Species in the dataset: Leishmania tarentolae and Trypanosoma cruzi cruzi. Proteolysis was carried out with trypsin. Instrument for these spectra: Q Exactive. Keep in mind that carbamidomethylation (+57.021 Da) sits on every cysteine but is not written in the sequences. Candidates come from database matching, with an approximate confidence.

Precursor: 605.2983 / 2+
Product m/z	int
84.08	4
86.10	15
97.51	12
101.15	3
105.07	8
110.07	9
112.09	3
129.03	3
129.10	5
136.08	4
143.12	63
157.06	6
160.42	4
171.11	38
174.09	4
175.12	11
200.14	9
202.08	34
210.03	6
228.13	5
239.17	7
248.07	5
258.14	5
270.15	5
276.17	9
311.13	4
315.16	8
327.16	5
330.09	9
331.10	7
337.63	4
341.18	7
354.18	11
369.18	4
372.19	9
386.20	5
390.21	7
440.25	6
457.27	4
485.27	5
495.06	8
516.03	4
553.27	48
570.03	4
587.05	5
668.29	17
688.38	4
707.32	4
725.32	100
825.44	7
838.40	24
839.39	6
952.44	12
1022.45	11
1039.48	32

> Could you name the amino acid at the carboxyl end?
Arginine, written R.

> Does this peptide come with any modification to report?
Yes. The peptide carries the following: deamidation on N7.

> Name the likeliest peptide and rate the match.
AVSNIGN[Deamidated]YNTR (confidence 99%)

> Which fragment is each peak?
imm. L/I at 86.10 | imm. R-NH3 at 112.09 | imm. Y at 136.08 | a2 at 143.12 | b2 at 171.11 | internal SN-CO at 174.09 | y1 at 175.12 | internal NI-CO at 200.14 | internal SN at 202.08 | internal NI at 228.13 | b3 at 258.14 | y2 at 276.17 | internal SNI at 315.16 | b4-H2O at 354.18 | b4 at 372.19 | y3 at 390.21 | a5 at 457.27 | b5 at 485.27 | y4 at 553.27 | y5 at 668.29 | y6-H2O at 707.32 | y6 at 725.32 | y7 at 838.40 | y8 at 952.44 | y9-NH3 at 1022.45 | y9 at 1039.48

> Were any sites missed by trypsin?
None were missed.

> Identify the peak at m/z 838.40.
At m/z 838.40: y7, corresponding to the last 7 residues (IGNYNTR), charge 1+.

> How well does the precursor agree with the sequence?
The deviation from the calculated m/z of 605.2966 is +2.9 ppm.